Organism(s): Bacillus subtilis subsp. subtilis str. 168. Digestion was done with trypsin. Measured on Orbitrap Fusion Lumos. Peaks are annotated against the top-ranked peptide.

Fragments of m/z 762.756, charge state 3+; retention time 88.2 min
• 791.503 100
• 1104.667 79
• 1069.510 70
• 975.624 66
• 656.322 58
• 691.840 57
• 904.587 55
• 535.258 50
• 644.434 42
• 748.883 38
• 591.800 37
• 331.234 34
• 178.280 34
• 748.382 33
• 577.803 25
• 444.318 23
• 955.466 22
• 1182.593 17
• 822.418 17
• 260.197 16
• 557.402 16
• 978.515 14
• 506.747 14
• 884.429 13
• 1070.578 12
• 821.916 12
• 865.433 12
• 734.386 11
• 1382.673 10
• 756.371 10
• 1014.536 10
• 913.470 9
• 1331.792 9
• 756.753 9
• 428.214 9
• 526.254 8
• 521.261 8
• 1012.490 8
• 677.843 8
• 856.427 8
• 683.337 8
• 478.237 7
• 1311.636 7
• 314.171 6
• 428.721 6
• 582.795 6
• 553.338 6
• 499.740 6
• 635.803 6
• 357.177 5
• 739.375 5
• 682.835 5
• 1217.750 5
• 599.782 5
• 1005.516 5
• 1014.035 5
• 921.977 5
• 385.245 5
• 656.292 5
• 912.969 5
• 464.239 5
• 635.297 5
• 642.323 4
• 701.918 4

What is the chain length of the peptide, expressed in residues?
Length: 23 residues.

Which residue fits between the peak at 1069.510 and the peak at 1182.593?
The step is 113.083; leucine or isoleucine (L/I) has residue mass 113.084 and matches it.

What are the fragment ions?
260.197 = y2 +IK, 331.234 = y3 +A, 444.318 = y4 +L, 557.402 = y5 +I, 644.434 = y6 +S, 791.503 = y7 +F, 904.587 = y8 +I, 975.624 = y9 +A, 1104.667 = y10 +E, 1217.750 = y11 +I, 1331.792 = y13 +GG, 701.918 = y14++ +A, 756.371 = b7, 884.429 = b9 +GA, 955.466 = b10 +A, 478.237 = b10++, 1012.490 = b11 +G, 506.747 = b11++, 1069.510 = b12 +G, 535.258 = b12++, 1182.593 = b13 +I, 591.800 = b13++, 1311.636 = b14 +E, 656.322 = b14++, 1382.673 = b15 +A, 691.840 = b15++, 748.382 = b16++ +I, 821.916 = b17++ +F, 865.433 = b18++ +S, 921.977 = b19++ +I, 978.515 = b20++ +L, 1014.035 = b21++ +A, 1070.578 = b22++ +I, 1005.516 = b12-CH4SO, 526.254 = b12-H2O++, 582.795 = b13-H2O++, 682.835 = b15-H2O++, 739.375 = b16-H2O++, 856.427 = b18-H2O++, 912.969 = b19-H2O++, 756.753 = parent-H2O+++, 314.171 = int(IEA), 357.177 = int(GGIE), 385.245 = int(SILA), 683.337 = b15-H2O++ M+1, 748.883 = b16++ M+1, 822.418 = b17++ M+1, 913.470 = b19-H2O++ M+1, 1014.536 = b21++ M+1

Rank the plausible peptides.
SM(+15.99)TGHLLGAAGGIEAIFSILAIK
Confidence: 98%